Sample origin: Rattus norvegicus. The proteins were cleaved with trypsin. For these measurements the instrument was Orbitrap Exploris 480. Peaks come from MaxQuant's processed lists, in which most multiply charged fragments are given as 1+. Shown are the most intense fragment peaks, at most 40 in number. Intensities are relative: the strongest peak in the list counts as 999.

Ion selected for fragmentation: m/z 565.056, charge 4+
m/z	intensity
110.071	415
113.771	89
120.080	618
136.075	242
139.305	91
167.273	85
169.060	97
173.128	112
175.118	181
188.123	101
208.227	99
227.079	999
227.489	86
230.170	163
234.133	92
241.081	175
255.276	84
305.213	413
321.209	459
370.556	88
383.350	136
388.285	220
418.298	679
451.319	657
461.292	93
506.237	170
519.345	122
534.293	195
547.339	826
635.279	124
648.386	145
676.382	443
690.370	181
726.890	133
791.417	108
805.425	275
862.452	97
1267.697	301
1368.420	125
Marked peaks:
- b2, 547.339
- b1, 418.298
- b3, 676.382
- intact tag, 305.213
- y8, 1267.697
- b4, 805.425
- y6(2+), 534.293
- y1, 175.118
- y4, 506.237
- a3, 648.386
- y10(2+), 726.890
- y5, 635.279
- a2, 519.345
- y11(2+), 791.417
- b5, 862.452
Interpretation: (+304.21)-LEEEGQSLK(+304.21)EEMAR, very strong
Chemical formula: C83[13C]14H163N21[15N]4O33S; Monoisotopic mass: 2256.1917 Da; Share of listed intensity explained: 43%; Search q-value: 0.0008; Protein's organism: Rattus norvegicus; Measured neutral mass: 2256.195 Da